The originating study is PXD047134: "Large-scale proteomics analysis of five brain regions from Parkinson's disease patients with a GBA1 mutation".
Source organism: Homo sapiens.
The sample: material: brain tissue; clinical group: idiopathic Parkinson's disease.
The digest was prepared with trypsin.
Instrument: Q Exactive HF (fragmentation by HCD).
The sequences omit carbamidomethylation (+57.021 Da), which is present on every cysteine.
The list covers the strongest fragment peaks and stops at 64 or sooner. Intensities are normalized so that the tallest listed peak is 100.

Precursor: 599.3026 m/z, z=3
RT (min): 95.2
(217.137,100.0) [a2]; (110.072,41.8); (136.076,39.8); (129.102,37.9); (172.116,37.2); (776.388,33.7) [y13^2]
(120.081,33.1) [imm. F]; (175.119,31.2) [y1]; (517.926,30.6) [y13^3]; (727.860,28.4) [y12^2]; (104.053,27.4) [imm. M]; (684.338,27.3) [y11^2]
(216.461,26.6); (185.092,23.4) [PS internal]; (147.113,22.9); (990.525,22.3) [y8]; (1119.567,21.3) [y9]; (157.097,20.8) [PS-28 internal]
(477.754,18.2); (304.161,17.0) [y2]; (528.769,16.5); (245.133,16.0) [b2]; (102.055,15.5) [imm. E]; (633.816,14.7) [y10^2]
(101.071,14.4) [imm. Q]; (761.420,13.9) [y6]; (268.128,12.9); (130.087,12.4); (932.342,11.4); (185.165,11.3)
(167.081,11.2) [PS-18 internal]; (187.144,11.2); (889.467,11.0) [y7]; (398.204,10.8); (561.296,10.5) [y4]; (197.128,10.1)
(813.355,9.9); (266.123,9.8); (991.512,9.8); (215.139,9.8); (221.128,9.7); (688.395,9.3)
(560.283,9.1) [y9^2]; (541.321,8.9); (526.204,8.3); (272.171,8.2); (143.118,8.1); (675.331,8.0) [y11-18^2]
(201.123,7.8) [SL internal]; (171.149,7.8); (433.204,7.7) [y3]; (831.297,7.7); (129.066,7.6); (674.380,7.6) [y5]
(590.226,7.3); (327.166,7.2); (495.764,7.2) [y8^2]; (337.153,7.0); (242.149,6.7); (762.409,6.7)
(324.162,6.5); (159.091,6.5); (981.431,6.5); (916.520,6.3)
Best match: MLPSTFETQSLKEER, 99%
PTMs: none | Calculated mass: 1794.8822 Da | Precursor error: +2.1 ppm | Intensity explained: 53% | Cleavages seen: 13 of 14 | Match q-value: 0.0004 | Species: Homo sapiens | Measured neutral mass: 1794.886 Da | Termini: one end was not made by the enzyme